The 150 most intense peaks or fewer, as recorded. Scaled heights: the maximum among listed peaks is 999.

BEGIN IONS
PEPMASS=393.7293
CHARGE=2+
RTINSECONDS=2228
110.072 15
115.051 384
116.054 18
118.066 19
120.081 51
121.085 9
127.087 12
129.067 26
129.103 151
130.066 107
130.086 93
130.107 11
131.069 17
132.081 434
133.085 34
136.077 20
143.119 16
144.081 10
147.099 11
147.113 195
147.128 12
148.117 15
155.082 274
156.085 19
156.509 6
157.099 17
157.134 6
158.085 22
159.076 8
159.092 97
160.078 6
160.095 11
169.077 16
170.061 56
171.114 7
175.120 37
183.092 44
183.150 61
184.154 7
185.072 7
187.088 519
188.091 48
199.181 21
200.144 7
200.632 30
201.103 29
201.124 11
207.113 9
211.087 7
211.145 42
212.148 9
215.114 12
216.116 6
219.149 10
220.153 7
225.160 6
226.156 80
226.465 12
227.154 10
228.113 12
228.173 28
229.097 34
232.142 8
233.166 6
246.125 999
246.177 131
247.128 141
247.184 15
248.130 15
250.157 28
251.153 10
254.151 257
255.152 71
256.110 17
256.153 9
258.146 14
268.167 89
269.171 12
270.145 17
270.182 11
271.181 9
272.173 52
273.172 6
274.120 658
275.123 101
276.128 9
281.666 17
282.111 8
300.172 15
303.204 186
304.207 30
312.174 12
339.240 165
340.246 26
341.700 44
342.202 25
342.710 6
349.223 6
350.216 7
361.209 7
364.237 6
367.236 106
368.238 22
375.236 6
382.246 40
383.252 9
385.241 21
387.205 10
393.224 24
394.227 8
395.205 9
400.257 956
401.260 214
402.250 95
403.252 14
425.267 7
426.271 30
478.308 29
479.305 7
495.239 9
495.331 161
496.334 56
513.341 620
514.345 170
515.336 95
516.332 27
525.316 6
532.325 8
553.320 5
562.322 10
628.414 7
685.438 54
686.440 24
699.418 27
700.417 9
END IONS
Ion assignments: y1 +K (147.113), y3 +GV (303.204), y4 +P (400.257), y4++ (200.632), y5 +I (513.341), y6 +W (699.418), y6++ (350.216), b2 +SW (274.120), b3 +I (387.205), y1-H2O (129.103), y1-NH3 (130.086), y2-H2O (228.173), y4-H2O (382.246), y6-NH3++ (341.700), b2-H2O (256.110), a2 (246.125), int. PG-CO (127.087), int. PG (155.082), int. GV (157.099), int. IP-CO (183.150), int. IP (211.145), int. PGV (254.151), int. IPG (268.167), int. WI (300.172), int. IPGV (367.236), imm W (159.092), y1-H2O isotope (130.107), y1 isotope (148.117), int. PG isotope (156.085), imm W isotope (160.095), int. IP-CO isotope (184.154), int. IP isotope (212.148), a2 isotope (247.128), a2 2nd isotope (248.130), int. PGV isotope (255.152), int. PGV 2nd isotope (256.153), int. IPG isotope (269.171), b2 isotope (275.123), b2 2nd isotope (276.128), y3 isotope (304.207), y6-NH3++ isotope (342.202), int. IPGV isotope (368.238), y4-H2O isotope (383.252), y4 isotope (401.260), y5 isotope (514.345), y6 isotope (700.417)
Best hit: SWIPGVK
Posterior probability: 50%
Competing matches: SWLPGVK (confidence 50%)
The sequence fits with Ile and with Leu.

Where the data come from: Protein cleavage by trypsin. The spectra were recorded with HCD fragmentation.